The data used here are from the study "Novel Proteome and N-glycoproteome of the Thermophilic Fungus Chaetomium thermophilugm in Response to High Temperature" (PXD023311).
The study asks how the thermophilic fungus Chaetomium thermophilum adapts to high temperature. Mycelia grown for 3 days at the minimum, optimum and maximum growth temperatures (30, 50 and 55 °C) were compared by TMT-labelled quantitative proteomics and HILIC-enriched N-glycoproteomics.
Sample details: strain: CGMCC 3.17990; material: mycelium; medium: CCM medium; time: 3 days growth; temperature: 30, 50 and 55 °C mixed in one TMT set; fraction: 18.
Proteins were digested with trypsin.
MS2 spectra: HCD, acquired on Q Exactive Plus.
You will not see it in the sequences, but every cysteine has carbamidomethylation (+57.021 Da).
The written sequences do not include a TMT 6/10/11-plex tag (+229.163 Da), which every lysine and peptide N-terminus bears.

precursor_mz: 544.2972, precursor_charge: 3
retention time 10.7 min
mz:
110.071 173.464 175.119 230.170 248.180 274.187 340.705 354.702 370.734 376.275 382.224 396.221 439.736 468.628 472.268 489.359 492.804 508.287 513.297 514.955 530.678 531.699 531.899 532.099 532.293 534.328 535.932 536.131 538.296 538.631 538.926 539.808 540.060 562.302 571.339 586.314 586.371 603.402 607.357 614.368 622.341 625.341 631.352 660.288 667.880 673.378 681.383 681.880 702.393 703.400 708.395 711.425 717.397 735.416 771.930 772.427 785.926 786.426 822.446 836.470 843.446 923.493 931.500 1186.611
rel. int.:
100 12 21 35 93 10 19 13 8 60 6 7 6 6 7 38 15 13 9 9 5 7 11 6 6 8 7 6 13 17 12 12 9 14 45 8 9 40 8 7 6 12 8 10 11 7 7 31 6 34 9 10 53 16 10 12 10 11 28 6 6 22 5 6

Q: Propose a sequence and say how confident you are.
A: VAGGGHTSQVYAVR [0.99]

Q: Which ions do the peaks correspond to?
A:
- 110.071: immonium H
- 175.119: y1+
- 230.170: whole tag
- 274.187: y2+
- 354.702: b6++
- 396.221: b7-H2O++
- 439.736: b8-H2O++
- 508.287: y4+
- 538.296: precursor-H2O+++
- 538.631: precursor-H2O+++ M+1
- 562.302: b10++
- 571.339: b5+
- 607.357: y5+
- 708.395: b6+
- 735.416: y6+
- 822.446: y7+
- 923.493: y8+

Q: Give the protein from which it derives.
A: 40S ribosomal protein S16-like protein (CTHT_0054540, G0SBR7, Chaetomium thermophilum), residues 69 to 82.

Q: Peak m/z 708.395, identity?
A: m/z 708.395 is identified as b6+, representing the first 6 residues (VAGGGH), charge 1+.

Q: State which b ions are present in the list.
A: b5, b6 and b10.

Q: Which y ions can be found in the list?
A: y1, y2, y4, y5, y6, y7 and y8.